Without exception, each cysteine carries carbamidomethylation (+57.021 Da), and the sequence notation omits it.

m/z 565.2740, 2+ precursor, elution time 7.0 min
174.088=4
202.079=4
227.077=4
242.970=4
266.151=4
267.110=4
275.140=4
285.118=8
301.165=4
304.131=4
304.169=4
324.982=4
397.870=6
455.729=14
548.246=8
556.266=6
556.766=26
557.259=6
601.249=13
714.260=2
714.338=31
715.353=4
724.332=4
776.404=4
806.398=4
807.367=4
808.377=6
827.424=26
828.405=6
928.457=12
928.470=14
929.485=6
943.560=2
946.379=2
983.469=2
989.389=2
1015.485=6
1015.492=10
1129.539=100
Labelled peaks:
601.25	y4
714.34	y5 +L
827.42	y6 +I
928.47	y7 +T
1015.49	y8 +S
202.08	b2 +NS
455.73	y7-H2O^2
285.12	b3-H2O
808.38	b7-H2O
174.09	a2
275.14	a3
556.27	precursor-H2O^2
556.77	precursor-NH3^2
1129.54	precursor
267.11	internal HE
Candidate: NSTILCHER
Estimated probability: 99%
Chemical formula: C45H76N16O16S
Precursor error: -1.0 ppm
Intensity explained: 72%
Backbone bonds with an ion: 5 of 8
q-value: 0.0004

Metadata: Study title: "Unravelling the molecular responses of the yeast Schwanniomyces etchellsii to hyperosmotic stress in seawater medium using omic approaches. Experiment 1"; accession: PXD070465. Conditions of this sample: organism: Schwanniomyces etchellsii; strain: CECT 11406; material: yeast cells. The protease here was trypsin. These spectra were measured on TripleTOF 6600+.